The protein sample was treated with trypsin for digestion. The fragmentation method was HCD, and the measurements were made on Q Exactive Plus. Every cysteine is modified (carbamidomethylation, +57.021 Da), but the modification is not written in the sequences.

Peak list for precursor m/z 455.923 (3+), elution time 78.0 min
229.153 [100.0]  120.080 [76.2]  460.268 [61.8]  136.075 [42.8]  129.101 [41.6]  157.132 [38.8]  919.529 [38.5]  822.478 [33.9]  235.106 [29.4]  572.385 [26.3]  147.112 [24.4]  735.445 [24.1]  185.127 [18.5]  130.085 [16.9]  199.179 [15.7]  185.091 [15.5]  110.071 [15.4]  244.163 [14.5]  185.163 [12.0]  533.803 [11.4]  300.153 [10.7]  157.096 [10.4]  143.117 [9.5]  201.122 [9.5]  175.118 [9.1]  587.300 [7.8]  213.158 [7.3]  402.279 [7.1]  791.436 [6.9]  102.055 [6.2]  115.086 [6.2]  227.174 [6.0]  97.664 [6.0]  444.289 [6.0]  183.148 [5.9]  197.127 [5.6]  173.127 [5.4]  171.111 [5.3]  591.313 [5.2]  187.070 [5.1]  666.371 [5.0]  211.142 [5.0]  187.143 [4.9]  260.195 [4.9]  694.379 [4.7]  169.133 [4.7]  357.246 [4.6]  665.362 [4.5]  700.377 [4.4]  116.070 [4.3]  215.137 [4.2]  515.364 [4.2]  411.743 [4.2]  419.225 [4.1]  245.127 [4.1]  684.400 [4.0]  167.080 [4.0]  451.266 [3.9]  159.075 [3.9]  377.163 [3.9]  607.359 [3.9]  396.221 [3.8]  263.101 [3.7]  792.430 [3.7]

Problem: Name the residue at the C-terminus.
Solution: Lysine [K].

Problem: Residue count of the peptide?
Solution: Its length is 12 residues.

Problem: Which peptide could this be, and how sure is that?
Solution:
1. LADFPSYGLVRK (prob. 99%)

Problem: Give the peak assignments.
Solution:
mz,ion
147.112,y1+
402.279,y3+
515.364,y4+
572.385,y5+
735.445,y6+
822.478,y7+
411.743,y7++
919.529,y8+
460.268,y8++
533.803,y9++
591.313,y10++
185.127,b2+
300.153,b3+
129.101,y1-H2O+
130.085,y1-NH3+
451.266,y8-H2O++
157.132,a2+
143.117,internal GL-CO
157.096,internal PS-CO
159.075,internal AD-CO
167.080,internal PS-H2O
171.111,internal GL
185.091,internal PS
185.163,internal LV-CO
187.070,internal AD
213.158,internal LV
235.106,internal DF-CO
245.127,internal FP
263.101,internal DF
120.080,Imm-F
136.075,Imm-Y

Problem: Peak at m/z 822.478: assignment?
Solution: m/z 822.478 is assigned as y7+, that is, the last 7 residues (SYGLVRK), charge 1+.